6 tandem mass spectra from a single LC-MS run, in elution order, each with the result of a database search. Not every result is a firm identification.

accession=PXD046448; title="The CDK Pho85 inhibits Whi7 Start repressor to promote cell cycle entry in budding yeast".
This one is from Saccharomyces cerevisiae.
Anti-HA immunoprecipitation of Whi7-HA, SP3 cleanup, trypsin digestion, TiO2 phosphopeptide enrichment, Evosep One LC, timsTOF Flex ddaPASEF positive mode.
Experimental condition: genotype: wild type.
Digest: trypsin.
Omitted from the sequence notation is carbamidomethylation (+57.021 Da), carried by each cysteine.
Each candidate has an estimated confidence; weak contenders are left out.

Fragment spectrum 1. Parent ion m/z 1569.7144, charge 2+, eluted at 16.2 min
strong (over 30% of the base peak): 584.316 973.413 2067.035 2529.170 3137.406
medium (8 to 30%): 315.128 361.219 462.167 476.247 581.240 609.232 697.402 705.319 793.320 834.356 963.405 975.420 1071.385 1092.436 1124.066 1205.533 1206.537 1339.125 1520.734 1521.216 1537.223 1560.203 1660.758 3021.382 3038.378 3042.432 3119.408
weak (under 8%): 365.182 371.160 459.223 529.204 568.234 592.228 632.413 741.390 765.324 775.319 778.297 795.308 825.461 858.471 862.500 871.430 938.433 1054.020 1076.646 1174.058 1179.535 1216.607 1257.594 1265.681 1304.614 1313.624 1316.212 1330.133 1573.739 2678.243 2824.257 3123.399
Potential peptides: {"NAEM[Oxidation]FPSPT[Phospho]PPLVSPTAVIEEENDDSVR isolated at M+1": "95%"}
Organism: Saccharomyces cerevisiae
Precursor neutral mass: 3137.414 Da (M+1 peak)
Order not fixed by the main ion series: N1-E3, P6-S7, P8-T9, P10-V13, P15-A17, N23-D24, S26-R28
Matched peaks:
precursor+: 3137.406
y23+: 2529.170
b9-H3PO4+: 973.413
y19+: 2067.035
b5+: 609.232
b7+: 793.320
y6+: 705.319
y4+: 476.247
y8+: 963.405
y7+: 834.356
y3+: 361.219
y10+ iso1: 1206.537
b4+: 462.167
b9+: 1071.385
precursor-H2O++: 1560.203
y21-H3PO4++: 1124.066
y9+: 1092.436
y10+: 1205.533
y15+: 1660.758
a5+: 581.240
b3+: 315.128
a7+: 765.324
y16-H2O++: 871.430
y4-NH3+: 459.223
y11+: 1304.614
b7-H2O+: 775.319
y24-NH3++: 1330.133
y14+: 1573.739

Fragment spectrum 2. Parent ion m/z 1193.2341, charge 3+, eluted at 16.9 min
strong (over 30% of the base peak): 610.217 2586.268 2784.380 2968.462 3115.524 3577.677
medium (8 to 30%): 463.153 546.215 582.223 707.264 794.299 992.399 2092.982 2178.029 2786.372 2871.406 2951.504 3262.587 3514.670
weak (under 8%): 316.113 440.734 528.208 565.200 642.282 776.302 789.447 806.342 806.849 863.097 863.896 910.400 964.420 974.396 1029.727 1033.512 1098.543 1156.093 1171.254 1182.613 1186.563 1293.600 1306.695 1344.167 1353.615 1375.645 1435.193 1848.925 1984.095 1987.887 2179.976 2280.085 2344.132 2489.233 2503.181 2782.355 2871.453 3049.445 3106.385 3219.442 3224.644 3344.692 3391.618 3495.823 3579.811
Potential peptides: {"N[Deamidated]AEM[Oxidation]FPSPTPPLVSPTAVIEEENDDSVREFSR": "85%", "other": "15%"}
Organism: Saccharomyces cerevisiae
Precursor neutral mass: 3576.680 Da
Order not fixed by the main ion series: N1-A2, P11-V13, P15-I19, E22-D25, S26-R32
Matched peaks:
y27+: 2968.462
y23+: 2586.268
precursor+: 3577.677
b5+: 610.217
y25+: 2784.380
y28+: 3115.524
b4+: 463.153
a5+: 582.223
b9+: 992.399
y26+: 2871.406
b7+: 794.299
y18+: 2092.982
y29+: 3262.587
b6+: 707.264
y30+: 3391.618
y22+: 2489.233
y19+: 2179.976
y7++: 440.734
b3+: 316.113
y24++: 1344.167
b7-H2O+: 776.302
b9-H2O+: 974.396
y13++ iso1: 806.849
y13++: 806.342
y11+: 1353.615

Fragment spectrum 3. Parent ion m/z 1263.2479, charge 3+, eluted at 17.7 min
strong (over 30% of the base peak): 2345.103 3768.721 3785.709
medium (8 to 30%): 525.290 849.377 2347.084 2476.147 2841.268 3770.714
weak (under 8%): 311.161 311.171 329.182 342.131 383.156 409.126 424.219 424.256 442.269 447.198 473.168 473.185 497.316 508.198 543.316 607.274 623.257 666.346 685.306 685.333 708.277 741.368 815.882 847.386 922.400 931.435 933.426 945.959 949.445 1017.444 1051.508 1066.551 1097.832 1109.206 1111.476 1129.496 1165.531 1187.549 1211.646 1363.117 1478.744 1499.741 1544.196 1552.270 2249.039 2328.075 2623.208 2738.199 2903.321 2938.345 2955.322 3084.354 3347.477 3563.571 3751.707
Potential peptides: {"QVTLTCM[Oxidation]VTDFMPEDIYVEW[Dioxidation]TNNGKTELNYK": "35%", "other": "65%"}
Precursor neutral mass: 3786.722 Da
Matched peaks:
y19+: 2345.103
y20+: 2476.147
y21+: 2623.208
y15++: 945.959
y22+: 2738.199
b28-NH3+: 3347.477
y24+: 2938.345
y19-NH3+: 2328.075
b10+: 1165.531
b8+: 949.445
y12-H2O++: 741.368
y12+: 1499.741
b6-H2O+: 685.333
PED internal: 342.131
b4+: 442.269
b5+: 543.316
b8-H2O+: 931.435
b3+: 329.182
MPED internal: 473.168
y3+: 424.219
y5+: 666.346
b3-H2O+: 311.171
y17-NH3++: 1051.508
b4-H2O+: 424.256
y9+: 1066.551

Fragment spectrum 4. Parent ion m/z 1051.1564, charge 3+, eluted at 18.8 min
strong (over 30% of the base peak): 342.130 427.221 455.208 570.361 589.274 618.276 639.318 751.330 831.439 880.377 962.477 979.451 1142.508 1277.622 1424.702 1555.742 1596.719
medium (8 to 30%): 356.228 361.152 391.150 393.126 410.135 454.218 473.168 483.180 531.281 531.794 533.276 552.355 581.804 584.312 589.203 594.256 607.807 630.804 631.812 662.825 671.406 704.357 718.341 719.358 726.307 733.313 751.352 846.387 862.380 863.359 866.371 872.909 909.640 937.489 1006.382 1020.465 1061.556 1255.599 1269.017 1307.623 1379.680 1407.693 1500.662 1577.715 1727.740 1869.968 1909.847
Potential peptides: {"KQVTLTCMVTDFMPEDIYVEW[Dioxidation]TNNGK": "85%", "other": "15%"}
Precursor neutral mass: 3150.447 Da
Order not fixed by the main ion series: K1-V3, T4-L5, P14-D16, T22-K26
Matched peaks:
y7+: 880.377
y13+: 1596.719
PED internal: 342.130
b8+: 962.477
y9+: 1142.508
PEDIY internal: 618.276
b12+: 1424.702
y8+: 979.451
b5+: 570.361
b7+: 831.439
b11+: 1277.622
b11++: 639.318
b13+: 1555.742
y6+: 751.330
b6+: 671.406
y5+: 533.276
y7-NH3+: 863.359
y10+: 1255.599
b9++: 531.281
y14+: 1727.740
b3+: 356.228
y6-H2O+: 733.313
b12-NH3+: 1407.693
CMV internal: 391.150
b5-H2O+: 552.355
MPED internal: 473.168
b10++: 581.804
y7-H2O+: 862.380
b11-NH3++: 630.804
TCM internal: 393.126
b9+: 1061.556

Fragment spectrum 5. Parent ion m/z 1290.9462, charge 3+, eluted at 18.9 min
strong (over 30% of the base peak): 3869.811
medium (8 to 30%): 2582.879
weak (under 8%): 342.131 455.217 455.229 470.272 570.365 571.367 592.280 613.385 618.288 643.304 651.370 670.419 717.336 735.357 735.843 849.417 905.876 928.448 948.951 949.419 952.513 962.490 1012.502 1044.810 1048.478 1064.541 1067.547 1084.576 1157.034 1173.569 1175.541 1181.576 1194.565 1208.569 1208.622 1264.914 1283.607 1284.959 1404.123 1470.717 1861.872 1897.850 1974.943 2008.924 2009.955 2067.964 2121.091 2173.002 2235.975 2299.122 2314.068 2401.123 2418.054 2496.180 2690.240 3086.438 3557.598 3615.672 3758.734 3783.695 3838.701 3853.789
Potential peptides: {"KQVTLTCMVTDFMPEDIYVEWTNN[Deamidated]GKTELNYK isolated at M+2": "80%", "other": "20%"}
Precursor neutral mass: 3869.817 Da (M+2 peak)
Matched peaks:
y19+: 2314.068
y8+: 952.513
b17+: 2009.955
b20+: 2401.123
b18+: 2173.002
b31++: 1861.872
y9+: 1067.547
b5+ iso1: 571.367
b5+: 570.365
y10+: 1181.576
y22-NH3+: 2690.240
b16++: 948.951
b8+: 962.490

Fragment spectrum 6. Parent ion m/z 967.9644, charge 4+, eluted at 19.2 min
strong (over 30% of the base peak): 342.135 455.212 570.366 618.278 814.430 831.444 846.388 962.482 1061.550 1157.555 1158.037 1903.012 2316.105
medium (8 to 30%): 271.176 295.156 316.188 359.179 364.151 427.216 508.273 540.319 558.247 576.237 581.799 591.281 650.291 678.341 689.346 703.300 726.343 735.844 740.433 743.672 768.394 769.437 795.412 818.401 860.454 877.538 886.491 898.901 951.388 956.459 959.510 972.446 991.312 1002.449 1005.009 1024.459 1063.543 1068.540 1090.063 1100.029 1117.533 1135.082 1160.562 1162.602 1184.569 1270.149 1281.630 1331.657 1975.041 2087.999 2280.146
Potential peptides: {"KQVTLTCMVTDFMPEDIYVEWTNNGKTELN[Deamidated]YK": "25%", "KQVTLTCMVTDFMPEDIYVEWTNN[Deamidated]GKTELNYK": "15%", "other": "60%"}
The fragments leave the site open.
Precursor neutral mass: 3867.828 Da
Matched peaks (first sequence):
b8+: 962.482
PEDIY internal: 618.278
b7+: 831.444
b9+: 1061.550
PEDI internal: 455.212
b5+: 570.366
y19++: 1157.555
y17+: 2087.999
b10++: 581.799
TDF internal: 364.151
b10+: 1162.602
y12-NH3++: 726.343
y18-H2O++: 1100.029
TLT internal: 316.188